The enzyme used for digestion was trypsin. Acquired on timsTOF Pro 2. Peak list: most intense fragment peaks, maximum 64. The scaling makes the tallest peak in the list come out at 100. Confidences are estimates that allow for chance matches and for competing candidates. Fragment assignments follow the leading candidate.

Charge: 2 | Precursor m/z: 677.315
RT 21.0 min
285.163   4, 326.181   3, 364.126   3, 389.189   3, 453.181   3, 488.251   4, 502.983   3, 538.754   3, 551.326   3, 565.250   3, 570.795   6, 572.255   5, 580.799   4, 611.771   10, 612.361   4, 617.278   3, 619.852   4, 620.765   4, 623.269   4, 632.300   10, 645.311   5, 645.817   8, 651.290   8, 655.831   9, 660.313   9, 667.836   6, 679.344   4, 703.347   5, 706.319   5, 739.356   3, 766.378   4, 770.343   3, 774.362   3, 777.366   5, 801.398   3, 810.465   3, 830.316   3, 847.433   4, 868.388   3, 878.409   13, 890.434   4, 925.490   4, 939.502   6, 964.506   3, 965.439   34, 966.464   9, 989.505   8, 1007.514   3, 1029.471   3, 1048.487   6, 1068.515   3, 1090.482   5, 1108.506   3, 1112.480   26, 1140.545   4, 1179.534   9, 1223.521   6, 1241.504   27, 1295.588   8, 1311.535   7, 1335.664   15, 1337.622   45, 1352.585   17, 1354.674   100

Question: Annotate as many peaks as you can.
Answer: 488.251 is y4 | 651.290 is y5 +M[Dioxidation] | 878.409 is y7 +NL | 965.439 is y8 +S | 1112.480 is y9 +M[Oxidation] | 620.765 is y10++ +Q | 389.189 is b3 +IQM[Oxidation] | 703.347 is b6 +SNL | 1179.534 is b10 | 1048.487 is y9-CH4SO | 1223.521 is y10-NH3 | 611.771 is y10-H2O++ | 572.255 is b5-H2O | 1090.482 is b9-H2O | 645.311 is parent-CH4SO++

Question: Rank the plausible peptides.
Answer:
1. IQM[Oxidation]SNLM[Dioxidation]NQAR: 0.90

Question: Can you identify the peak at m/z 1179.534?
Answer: What appears at m/z 1179.534 is b10, namely the first 10 residues (IQMSNLMNQA), charge 1+.